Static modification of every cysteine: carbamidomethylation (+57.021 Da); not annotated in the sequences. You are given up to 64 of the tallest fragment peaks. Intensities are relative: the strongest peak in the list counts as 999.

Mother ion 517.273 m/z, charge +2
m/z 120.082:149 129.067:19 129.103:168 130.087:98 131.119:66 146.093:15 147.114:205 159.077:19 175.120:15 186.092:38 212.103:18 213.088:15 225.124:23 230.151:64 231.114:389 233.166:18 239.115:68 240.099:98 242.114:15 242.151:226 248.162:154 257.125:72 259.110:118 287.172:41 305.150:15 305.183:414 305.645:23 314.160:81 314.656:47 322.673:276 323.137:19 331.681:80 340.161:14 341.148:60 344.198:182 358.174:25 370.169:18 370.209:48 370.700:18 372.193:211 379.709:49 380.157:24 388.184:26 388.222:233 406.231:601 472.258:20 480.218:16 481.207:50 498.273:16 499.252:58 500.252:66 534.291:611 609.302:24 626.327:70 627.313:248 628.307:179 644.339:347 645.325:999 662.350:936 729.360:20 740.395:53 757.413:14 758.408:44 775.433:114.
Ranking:
#1 [Gln->pyro-Glu]-QFIQQTGTK: confident
Elemental formula: C46H72N12O15
Calculated monoisotopic mass: 1032.5240 Da
Backbone bonds with an ion: 7 of 8
Organism: Homo sapiens
Observed mass: 1032.531 Da
Peak annotations:
m/z 120.082:149[imm F] 129.067:19[n/a] 129.103:168[y(1)-H2O] 130.087:98[y(1)-NH3] 131.119:66[n/a] 146.093:15[n/a] 147.114:205[y(1)] 159.077:19[internal TG] 175.120:15[n/a] 186.092:38[n/a] 212.103:18[n/a] 213.088:15[n/a] 225.124:23[n/a] 230.151:64[y(2)-H2O] 231.114:389[a(2)] 233.166:18[n/a] 239.115:68[n/a] 240.099:98[n/a] 242.114:15[n/a] 242.151:226[internal IQ] 248.162:154[y(2)] 257.125:72[internal QQ] 259.110:118[b(2)] 287.172:41[y(3)-H2O] 305.150:15[n/a] 305.183:414[y(3)] 305.645:23[n/a] 314.160:81[n/a] 314.656:47[n/a] 322.673:276[y(6)-H2O²⁺] 323.137:19[n/a] 331.681:80[y(6)²⁺] 340.161:14[internal QQT-H2O] 341.148:60[n/a] 344.198:182[a(3)] 358.174:25[internal QQT] 370.169:18[n/a] 370.209:48[internal IQQ] 370.700:18[n/a] 372.193:211[b(3)] 379.709:49[y(7)-NH3²⁺] 380.157:24[n/a] 388.184:26[internal QTGT] 388.222:233[y(7)²⁺] 406.231:601[y(4)] 472.258:20[a(4)] 480.218:16[n/a] 481.207:50[n/a] 498.273:16[n/a] 499.252:58[n/a] 500.252:66[b(4)] 534.291:611[y(5)] 609.302:24[n/a] 626.327:70[n/a] 627.313:248[n/a] 628.307:179[b(5)] 644.339:347[y(6)-H2O] 645.325:999[y(6)-NH3] 662.350:936[y(6)] 729.360:20[b(6)] 740.395:53[n/a] 757.413:14[n/a] 758.408:44[y(7)-NH3] 775.433:114[y(7)].

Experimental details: Species: Homo sapiens. Fragmentation: HCD.